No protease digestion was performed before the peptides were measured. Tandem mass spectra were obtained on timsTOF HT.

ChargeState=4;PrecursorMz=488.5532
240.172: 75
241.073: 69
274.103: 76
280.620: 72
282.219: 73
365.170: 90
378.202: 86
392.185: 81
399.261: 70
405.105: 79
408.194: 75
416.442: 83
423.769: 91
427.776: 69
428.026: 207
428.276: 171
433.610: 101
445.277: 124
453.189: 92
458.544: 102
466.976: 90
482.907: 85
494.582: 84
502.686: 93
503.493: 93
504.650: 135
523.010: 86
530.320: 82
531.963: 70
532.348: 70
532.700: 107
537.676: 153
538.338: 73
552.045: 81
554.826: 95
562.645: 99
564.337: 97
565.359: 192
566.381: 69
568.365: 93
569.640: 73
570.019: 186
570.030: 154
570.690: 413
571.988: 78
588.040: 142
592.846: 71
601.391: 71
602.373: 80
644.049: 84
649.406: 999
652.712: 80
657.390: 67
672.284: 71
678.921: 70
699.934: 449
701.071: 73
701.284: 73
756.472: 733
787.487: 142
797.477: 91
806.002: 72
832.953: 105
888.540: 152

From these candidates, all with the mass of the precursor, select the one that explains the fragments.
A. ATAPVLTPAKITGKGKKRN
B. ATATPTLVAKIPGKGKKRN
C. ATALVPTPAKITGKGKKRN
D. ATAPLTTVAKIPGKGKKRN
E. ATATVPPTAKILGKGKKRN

Answer A: ATAPVLTPAKITGKGKKRN. Matches among the b and y ions: 11 for A, 3 for B, 7 for C, 5 for D and 3 for E.

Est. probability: 99%
Labelled peaks:
602.373,y5
787.487,y7
888.540,y8
565.359,y10²⁺
649.406,y12²⁺
699.934,y13²⁺
756.472,y14²⁺
504.650,y14³⁺
806.002,y15²⁺
537.676,y15³⁺
570.019,y16³⁺